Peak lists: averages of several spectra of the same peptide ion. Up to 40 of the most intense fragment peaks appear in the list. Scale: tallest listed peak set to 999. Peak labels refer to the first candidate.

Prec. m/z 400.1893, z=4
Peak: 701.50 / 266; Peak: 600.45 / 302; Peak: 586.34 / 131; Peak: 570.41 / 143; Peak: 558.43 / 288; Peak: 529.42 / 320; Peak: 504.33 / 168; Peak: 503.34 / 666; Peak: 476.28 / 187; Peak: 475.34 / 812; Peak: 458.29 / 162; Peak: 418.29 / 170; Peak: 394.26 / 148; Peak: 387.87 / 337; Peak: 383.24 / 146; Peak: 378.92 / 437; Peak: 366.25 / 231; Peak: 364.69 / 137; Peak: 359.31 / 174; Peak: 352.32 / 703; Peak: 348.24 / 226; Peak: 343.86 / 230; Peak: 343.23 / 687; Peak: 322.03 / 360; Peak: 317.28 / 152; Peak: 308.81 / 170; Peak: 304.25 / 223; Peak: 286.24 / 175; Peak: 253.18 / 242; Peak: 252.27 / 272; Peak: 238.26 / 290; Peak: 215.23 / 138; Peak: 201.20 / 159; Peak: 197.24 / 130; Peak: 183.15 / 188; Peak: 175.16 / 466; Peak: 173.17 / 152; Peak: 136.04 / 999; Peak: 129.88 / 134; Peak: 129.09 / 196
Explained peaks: immonium Y at 136.04 | y4 at 475.34 | b6^2+ at 352.32 | b4 at 503.34 | y1 at 175.16 | b7-H2O^2+ at 378.92 | b7^2+ at 387.87 | y4^2+ at 238.26 | b4^2+ at 252.27 | b3 at 366.25 | b3-H2O at 348.24 | y2 at 304.25 | y4 isotope at 476.28 | y2-H2O at 286.24 | y3 at 418.29 | b5^2+ at 308.81 | b4 isotope at 504.33 | y4-NH3 at 458.29 | y5-H2O at 586.34
Possible sequences:
1) HDLHISAYGEGNER: near certain
Mods: none | Chemical formula: C67H100N22O24 | Calculated mass: 1596.7281 Da | Share of listed intensity explained: 59% | Cleavages seen: 9 of 13 | Protein: Glutamine synthetase, chloroplastic (GLN2, P25462) | Order not shown by the fragments: H1-L3, Y8-E10

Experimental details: organism=Zea mays. Frag. method: HCD. Expect fragment mass errors of up to 0.5 m/z.